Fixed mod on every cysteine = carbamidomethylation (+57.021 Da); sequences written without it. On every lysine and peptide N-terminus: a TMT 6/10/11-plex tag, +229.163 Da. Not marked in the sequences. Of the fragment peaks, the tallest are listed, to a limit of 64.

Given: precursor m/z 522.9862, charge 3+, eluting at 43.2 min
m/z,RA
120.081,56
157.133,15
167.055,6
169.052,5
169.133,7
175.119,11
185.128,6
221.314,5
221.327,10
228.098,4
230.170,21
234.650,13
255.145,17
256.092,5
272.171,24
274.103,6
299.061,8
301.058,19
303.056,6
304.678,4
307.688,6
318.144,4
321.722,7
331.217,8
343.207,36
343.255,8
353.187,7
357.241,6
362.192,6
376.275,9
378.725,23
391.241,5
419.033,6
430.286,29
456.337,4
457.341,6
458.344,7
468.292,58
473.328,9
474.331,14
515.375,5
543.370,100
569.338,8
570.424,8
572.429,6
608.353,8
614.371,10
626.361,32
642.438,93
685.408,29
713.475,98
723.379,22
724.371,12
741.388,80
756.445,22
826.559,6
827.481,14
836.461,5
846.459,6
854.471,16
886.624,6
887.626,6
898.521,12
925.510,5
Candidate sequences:
1. TVLVALN[Deamidated]GTPVPR [0.99]
Molecular formula: C68[13C]4H124N17[15N]O20
Cleavages seen: 11 of 12
Species: Oceanidesulfovibrio marinus
Annotated peaks:
157.133	internal AL-CO
175.119	y(1)
185.128	internal AL
230.170	tag ion
234.650	y(4)++
255.145	y(2)-NH3
256.092	internal N[Deamidated]GT-H2O
272.171	y(2)
274.103	internal N[Deamidated]GT
304.678	y(6)-H2O++
331.217	b(1)
362.192	y(7)-H2O++
430.286	b(2)
468.292	y(4)
515.375	a(3)
543.370	b(3)
569.338	y(5)
608.353	y(6)-H2O
626.361	y(6)
642.438	b(4)
713.475	b(5)
723.379	y(7)-H2O
741.388	y(7)
826.559	b(6)
836.461	y(8)-H2O
854.471	y(8)
925.510	y(9)

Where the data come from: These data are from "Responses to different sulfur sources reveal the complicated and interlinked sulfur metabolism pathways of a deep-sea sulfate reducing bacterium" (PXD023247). Source species: Oceanidesulfovibrio marinus. Sample details: run type: fraction series; strain: CS1; material: cells. The digesting enzyme was trypsin. The fragmentation method was HCD, and the measurements were made on Q Exactive Plus.